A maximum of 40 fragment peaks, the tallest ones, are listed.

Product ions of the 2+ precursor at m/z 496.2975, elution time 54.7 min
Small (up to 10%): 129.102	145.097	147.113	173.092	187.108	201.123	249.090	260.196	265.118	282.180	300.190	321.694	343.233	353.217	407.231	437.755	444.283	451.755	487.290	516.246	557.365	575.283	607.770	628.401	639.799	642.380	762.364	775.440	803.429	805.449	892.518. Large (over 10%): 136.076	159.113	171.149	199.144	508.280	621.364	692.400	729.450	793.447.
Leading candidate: VVTALTM(ox)LK, 99%
Modifications: oxidation on M7
Elemental formula: C44H82N10O13S
Precursor mass error: +2.1 ppm
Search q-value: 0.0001
Species: Marchantia polymorpha
Neutral mass: 990.580 Da
Order not shown by the fragments: none
Peak labels:
y1 147.113
y2 260.196
y3 407.231
y4 508.280
y5 621.364
y6 692.400
y7 793.447
y8 892.518
b2 199.144
b3 300.190
y1-18 129.102
y3-64 343.233
y4-64 444.283
y5-64 557.365
y6-64 628.401
y7-64 729.450
y7-18 775.440
y8-18^2+ 437.755
b3-18 282.180
b4-18 353.217
a2 171.149
prec-18^2+ 487.290
TA-28 internal 145.097
TA internal 173.092
VT internal 201.123
TM(ox) internal 249.090

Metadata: This one is from Marchantia polymorpha. Proteins were proteolysed with trypsin. Fragmentation: HCD; instrument: Q Exactive Plus.